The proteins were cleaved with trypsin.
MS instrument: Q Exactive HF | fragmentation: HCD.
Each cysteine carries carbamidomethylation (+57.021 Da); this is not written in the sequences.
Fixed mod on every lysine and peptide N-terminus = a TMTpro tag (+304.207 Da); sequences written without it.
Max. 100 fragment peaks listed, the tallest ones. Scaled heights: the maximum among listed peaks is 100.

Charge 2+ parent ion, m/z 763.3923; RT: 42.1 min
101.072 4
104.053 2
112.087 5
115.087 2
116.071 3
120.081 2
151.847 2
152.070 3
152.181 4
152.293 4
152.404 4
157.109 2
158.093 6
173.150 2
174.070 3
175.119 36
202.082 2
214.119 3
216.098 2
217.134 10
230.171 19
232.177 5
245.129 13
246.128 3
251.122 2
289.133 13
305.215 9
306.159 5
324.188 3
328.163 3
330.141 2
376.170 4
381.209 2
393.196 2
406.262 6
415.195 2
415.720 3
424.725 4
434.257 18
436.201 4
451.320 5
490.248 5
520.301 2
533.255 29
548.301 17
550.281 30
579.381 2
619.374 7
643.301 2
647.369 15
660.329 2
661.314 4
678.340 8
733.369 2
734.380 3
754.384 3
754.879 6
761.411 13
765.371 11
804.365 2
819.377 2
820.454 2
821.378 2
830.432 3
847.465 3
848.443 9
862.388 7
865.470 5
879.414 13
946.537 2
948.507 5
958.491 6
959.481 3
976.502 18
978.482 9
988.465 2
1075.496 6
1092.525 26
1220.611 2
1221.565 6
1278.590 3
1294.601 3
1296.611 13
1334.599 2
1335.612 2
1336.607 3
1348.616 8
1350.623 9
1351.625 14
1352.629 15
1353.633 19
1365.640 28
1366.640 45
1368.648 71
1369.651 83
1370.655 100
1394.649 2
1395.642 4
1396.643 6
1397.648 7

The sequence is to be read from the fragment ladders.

The neutral mass is 1524.770 Da for the 2+ precursor at m/z 763.3923.

y series from the C-terminal end, starting value H2O + H+ (19.018):
y1 175.119: +156.101 = R
y2 306.159: +131.040 = M
y4 550.281: +244.122 = a gap consistent with F + P, or L/I + M
y5 678.340: +128.059 = Q
y6 765.371: +87.031 = S
y7 879.414: +114.043 = N
y8 978.482: +99.068 = V
y9 1092.525: +114.043 = N
Delta mass, final y ion to intact peptide (MH+): 433.25 = E with the terminal +304.21

b series read N-terminus first; origin at a proton (1.007):
b1 434.257: +433.250 = E with the terminal +304.21
b2 548.301: +114.044 = N
b3 647.369: +99.068 = V
b4 761.411: +114.042 = N
b5 848.443: +87.032 = S
b6 976.502: +128.059 = Q

The steps fix ENVNSQ<gap 244.122>MR, where a mass stands for residues that they leave open.

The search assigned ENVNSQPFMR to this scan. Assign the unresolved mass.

244.122 = PF (calculated 244.121)
The whole peptide comes to 1524.768 Da, against 1524.770 measured.

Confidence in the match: 0.99
Peak annotations: 175.119 is y1, 550.281 is y4, 533.255 is y4-NH3, 1092.525 is y9, 976.502 is b6, 434.257 is b1, 548.301 is b2, 647.369 is b3, 289.133 is y2-NH3, 761.411 is b4, 879.414 is y7, 765.371 is y6, 305.215 is intact tag, 848.443 is b5, 978.482 is y8, 678.340 is y5, 862.388 is y7-NH3, 619.374 is a3, 754.879 is precursor-NH3++, 406.262 is a1, 158.093 is y1-NH3, 1075.496 is y9-NH3, 958.491 is b6-H2O, 948.507 is a6, 112.087 is imm R-NH3, 306.159 is y2, 436.201 is y3-NH3, 376.170 is PFM internal, 101.072 is imm Q, 661.314 is y5-NH3, 830.432 is b5-H2O, 959.481 is b6-NH3, 754.384 is precursor-H2O++, 328.163 is NVN internal, 330.141 is NSQ internal, 120.081 is imm F, 520.301 is a2, 157.109 is y1-H2O, 104.053 is imm M, 415.195 is NVNS internal, 820.454 is a5